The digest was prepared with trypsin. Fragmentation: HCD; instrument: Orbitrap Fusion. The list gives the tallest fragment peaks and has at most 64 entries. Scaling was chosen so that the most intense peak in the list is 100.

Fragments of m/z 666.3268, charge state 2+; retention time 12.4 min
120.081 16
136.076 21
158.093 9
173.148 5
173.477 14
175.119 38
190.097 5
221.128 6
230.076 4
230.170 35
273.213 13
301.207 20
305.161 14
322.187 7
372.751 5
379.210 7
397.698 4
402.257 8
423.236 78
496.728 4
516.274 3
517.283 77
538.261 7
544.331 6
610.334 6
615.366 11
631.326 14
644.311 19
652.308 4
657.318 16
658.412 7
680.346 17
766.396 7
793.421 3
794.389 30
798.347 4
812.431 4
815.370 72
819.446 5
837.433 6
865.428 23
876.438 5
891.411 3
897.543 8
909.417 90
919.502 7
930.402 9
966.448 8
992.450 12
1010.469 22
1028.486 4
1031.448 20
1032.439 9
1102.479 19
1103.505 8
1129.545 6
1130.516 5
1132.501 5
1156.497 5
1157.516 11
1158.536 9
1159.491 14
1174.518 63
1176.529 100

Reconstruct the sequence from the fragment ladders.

At charge 2+, a precursor m/z of 666.3268 gives a neutral mass of 1330.639 Da.

y ladder (C-terminus first), start = water + proton (19.018):
y1 175.119: +156.101 = R
y2 322.187: +147.068 = F
y3 423.236: +101.049 = T
y4 538.261: +115.025 = D
y5 652.308: +114.047 = N
y6 815.370: +163.062 = Y
y7 930.402: +115.032 = D
y8 1031.448: +101.046 = T
Step from the last y ion to MH+: 300.20 = A with the terminal +229.16

From a start of one proton (1.007), the b ions read from the N-terminal end:
b1 301.207: +300.200 = A with the terminal +229.16
b2 402.257: +101.050 = T
b3 517.283: +115.026 = D
b4 680.346: +163.063 = Y
b5 794.389: +114.043 = N
b6 909.417: +115.028 = D
b7 1010.469: +101.052 = T
MH+ less water exceeds the last b ion by 303.17, corresponding to a gap (could be F + R, in either order)

The matched sequence, (tmt)-ATDYNDTFR, has a theoretical mass of 1330.636 Da.

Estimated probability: 99%
Assignments: 909.42 = b6, 423.24 = y3, 517.28 = b3, 815.37 = y6, 175.12 = y1, 230.17 = tag ion, 794.39 = b5, 1010.47 = b7, 136.08 = imm(Y), 1031.45 = y8, 301.21 = b1, 680.35 = b4, 657.32 = prec-H2O²⁺, 120.08 = imm(F), 305.16 = y2-NH3, 273.21 = a1, 992.45 = b7-H2O, 1157.52 = b8, 158.09 = y1-NH3, 930.40 = y7, 402.26 = b2, 322.19 = y2, 766.40 = a5, 538.26 = y4, 798.35 = y6-NH3, 230.08 = int. ND, 652.31 = y5, 891.41 = b6-H2O
Likely co-fragmented peptide: (tmt)-DASQYAYTNA (2+), giving 631.33 = b4, 865.43 = b6, 1028.49 = b7, 1129.55 = b8